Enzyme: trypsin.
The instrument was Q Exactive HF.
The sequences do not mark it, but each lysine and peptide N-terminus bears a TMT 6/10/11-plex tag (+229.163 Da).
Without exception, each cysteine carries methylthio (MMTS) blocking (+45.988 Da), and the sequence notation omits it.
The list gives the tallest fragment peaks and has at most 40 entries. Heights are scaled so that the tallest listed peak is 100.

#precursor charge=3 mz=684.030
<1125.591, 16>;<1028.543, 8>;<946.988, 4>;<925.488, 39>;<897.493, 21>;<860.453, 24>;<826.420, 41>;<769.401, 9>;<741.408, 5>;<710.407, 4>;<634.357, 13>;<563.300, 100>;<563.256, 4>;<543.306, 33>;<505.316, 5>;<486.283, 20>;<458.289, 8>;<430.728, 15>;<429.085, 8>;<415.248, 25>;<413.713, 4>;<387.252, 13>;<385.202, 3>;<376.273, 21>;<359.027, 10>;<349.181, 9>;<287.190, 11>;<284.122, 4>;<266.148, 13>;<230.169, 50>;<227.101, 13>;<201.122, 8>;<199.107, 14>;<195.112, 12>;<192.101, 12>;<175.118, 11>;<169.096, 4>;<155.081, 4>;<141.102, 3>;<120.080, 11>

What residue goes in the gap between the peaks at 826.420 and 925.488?
The gap is 99.068, which matches valine (V), residue mass 99.068.

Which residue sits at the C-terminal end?
Lysine, symbol K.

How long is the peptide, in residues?
A total of 16 residues.

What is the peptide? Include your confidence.
GQAGPEGVPPAPEEEK
Estimated probability: 99%
Close rivals: n/a

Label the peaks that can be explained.
* 141.102 = int PA-28
* 155.081 = int GP
* 169.096 = int PA
* 195.112 = int PP
* 199.107 = int PE-28
* 227.101 = int PE
* 230.169 = intact tag
* 266.148 = int PPA
* 284.122 = int GPE
* 287.190 = b1
* 376.273 = y1
* 387.252 = a2
* 415.248 = b2
* 430.728 = y5(2+)
* 458.289 = a3
* 486.283 = b3
* 505.316 = y2
* 543.306 = b4
* 563.300 = y8(2+)
* 634.357 = y3
* 741.408 = a6
* 769.401 = b6
* 826.420 = b7
* 860.453 = y5
* 897.493 = a8
* 925.488 = b8
* 1028.543 = y7
* 1125.591 = y8

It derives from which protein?
Hypoxia up-regulated protein 1 (Hyou1, Q63617, Rattus norvegicus), residues 670 to 685.

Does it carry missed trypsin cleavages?
No missed sites.

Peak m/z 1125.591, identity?
The signal at m/z 1125.591 is annotated y8: the last 8 residues (PPAPEEEK), charge 1+.

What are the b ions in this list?
b1, b2, b3, b4, b6, b7 and b8.